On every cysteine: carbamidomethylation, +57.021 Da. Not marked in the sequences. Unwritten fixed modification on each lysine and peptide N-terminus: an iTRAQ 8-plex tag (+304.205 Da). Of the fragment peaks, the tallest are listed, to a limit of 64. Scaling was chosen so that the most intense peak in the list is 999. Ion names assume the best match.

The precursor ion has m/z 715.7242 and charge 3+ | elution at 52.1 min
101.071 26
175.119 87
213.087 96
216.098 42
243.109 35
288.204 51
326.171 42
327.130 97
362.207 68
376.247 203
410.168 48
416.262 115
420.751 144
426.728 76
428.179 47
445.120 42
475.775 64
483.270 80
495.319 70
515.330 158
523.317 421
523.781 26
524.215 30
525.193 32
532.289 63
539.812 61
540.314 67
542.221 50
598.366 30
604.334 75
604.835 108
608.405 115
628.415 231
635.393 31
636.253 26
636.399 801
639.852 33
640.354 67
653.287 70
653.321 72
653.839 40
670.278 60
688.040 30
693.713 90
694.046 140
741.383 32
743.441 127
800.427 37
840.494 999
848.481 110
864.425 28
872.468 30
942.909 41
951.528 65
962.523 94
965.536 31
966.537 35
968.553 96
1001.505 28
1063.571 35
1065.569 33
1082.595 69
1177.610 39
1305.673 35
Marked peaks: y7 = 840.494; b3 = 636.399; b2 = 523.317; y5 = 628.415; b1 = 376.247; y4 = 515.330; y7 2+ = 420.751; y6 = 743.441; a3 = 608.405; y3 = 416.262; b5 = 848.481; PDN internal = 327.130; y8 = 968.553; PD internal = 213.087; b6 = 962.523; y1 = 175.119; a2 = 495.319; y9 = 1082.595; y8-NH3 = 951.528; y8-H2O 2+ = 475.775; PDNTNQ internal = 670.278; y2 = 288.204; PDNTN internal = 542.221; PDNT internal = 428.179; LPD internal = 326.171; NT internal = 216.098; b8 = 1177.610; NQ internal = 243.109; b7 = 1063.571; b9 = 1305.673; y9-NH3 = 1065.569; immonium Q = 101.071
Interpretation: AFLPDNTNQPDIVQLR (0.99)
Calculated monoisotopic mass: 2144.1533 Da; Error: -1.2 ppm; Explained intensity: 74%; Protein: Protein transport protein Sec31A (Sec31a, Q9Z2Q1); Cleavage: one end was not made by the enzyme; Stretches of unproven order: P4-D5

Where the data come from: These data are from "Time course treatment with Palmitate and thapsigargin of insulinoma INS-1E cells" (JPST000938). Origin (species): Rattus rattus. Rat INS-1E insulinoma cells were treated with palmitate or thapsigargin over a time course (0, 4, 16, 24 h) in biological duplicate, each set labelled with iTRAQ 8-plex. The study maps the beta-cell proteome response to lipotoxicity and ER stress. The sample: material: INS-1E insulinoma cells; strain: INS-1E. The proteins had been digested by trypsin. The peptide ions were fragmented by HCD; the mass spectrometer was LTQ Orbitrap Velos.